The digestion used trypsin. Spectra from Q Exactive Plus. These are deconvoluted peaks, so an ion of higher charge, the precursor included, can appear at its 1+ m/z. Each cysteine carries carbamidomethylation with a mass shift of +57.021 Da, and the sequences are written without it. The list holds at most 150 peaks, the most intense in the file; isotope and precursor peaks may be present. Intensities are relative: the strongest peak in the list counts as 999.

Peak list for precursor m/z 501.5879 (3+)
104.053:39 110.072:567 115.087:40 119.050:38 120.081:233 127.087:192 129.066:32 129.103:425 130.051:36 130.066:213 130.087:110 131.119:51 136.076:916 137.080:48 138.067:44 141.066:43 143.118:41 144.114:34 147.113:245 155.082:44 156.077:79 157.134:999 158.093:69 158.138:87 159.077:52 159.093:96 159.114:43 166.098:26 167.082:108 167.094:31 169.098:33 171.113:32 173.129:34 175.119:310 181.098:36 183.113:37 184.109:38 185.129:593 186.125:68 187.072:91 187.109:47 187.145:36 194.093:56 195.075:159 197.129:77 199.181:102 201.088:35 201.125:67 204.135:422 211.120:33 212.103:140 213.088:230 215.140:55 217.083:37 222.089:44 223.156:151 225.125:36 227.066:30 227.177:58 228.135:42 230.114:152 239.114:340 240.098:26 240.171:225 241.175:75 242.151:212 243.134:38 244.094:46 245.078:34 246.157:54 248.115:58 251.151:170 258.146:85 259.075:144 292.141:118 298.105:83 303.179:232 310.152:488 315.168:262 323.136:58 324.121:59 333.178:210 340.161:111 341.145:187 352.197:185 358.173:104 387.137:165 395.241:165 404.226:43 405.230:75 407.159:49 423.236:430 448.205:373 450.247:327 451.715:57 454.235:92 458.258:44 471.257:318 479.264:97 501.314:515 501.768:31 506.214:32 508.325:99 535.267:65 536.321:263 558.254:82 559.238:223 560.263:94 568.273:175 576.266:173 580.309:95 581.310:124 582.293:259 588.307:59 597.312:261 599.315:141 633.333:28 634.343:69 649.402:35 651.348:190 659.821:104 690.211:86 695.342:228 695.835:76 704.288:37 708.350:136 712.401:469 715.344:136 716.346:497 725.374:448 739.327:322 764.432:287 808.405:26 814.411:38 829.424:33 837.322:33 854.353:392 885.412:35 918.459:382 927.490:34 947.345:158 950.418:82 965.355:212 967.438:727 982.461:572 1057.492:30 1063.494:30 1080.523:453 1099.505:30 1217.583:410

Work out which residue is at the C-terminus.
Lysine, symbol K.

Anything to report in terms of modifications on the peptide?
None to report.

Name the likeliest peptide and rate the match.
* IATHILDYQDEGK, 99%

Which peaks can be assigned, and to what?
imm. H	110.072
y1-H2O	129.103
y1-NH3	130.087
imm. Y	136.076
imm. Y iso1	137.080
y1	147.113
a2	157.134
a2 iso1	158.138
internal EG-CO	159.077
y3²⁺	167.094
b2	185.129
y2-H2O	186.125
internal EG	187.072
y2-NH3	187.109
internal IL-CO	199.181
y2	204.135
internal TH-CO	211.120
internal DE-CO	217.083
internal HI-CO	223.156
internal DE-H2O	227.066
internal IL	227.177
internal TH	239.114
internal QD	244.094
internal DE	245.078
internal HI	251.151
internal ATH-H2O	292.141
internal ATH	310.152
y3-H2O	315.168
y3	333.178
internal THI	352.197
a4	395.241
b4-H2O	405.230
internal DYQ	407.159
b4	423.236
y4	448.205
internal HILD	479.264
a5	508.325
b5	536.321
y5-H2O	558.254
y5-NH3	559.238
y5	576.266
b6	649.402
y11²⁺	659.821
y12²⁺	695.342
y6	739.327
b7	764.432
y7-NH3	837.322
y7	854.353
b8	927.490
y8-NH3	950.418
y8	967.438
y9-NH3	1063.494
y9	1080.523
y10	1217.583

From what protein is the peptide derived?
Energy-dependent translational throttle protein EttA (yjjK, A0A156Q2S1), residues 507 to 519; number of other genes with the same peptide: 2.

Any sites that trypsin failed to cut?
No site was missed.